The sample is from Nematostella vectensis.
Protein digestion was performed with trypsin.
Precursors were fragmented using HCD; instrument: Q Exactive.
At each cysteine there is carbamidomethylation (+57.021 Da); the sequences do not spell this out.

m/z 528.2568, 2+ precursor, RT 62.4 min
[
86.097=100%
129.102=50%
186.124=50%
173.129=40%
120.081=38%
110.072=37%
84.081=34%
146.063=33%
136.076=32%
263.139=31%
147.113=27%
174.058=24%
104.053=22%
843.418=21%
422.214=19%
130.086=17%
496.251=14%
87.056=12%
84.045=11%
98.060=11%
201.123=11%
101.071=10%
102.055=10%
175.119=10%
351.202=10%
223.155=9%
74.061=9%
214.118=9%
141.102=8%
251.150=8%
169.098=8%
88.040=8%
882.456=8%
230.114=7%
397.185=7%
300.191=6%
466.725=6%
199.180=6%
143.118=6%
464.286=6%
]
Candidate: (ac)-MDSEYLKK
P(correct): 90%
PTMs: acetylation on the N-terminus
Precursor error: -1.4 ppm
Share of listed intensity explained: 48%
Backbone bonds with an ion: 2 of 7
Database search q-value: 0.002
Precursor neutral mass: 1054.499 Da
Order taken from the database: D2-K7
Interpreted peaks: 84.045 -> immonium E-H2O; 84.081 -> immonium K-NH3; 86.097 -> immonium L/I; 88.040 -> immonium D; 102.055 -> immonium E; 104.053 -> immonium M; 129.102 -> y1-H2O+; 130.086 -> y1-NH3+; 136.076 -> immonium Y; 146.063 -> a1+; 147.113 -> y1+; 174.058 -> b1+; 882.456 -> y7+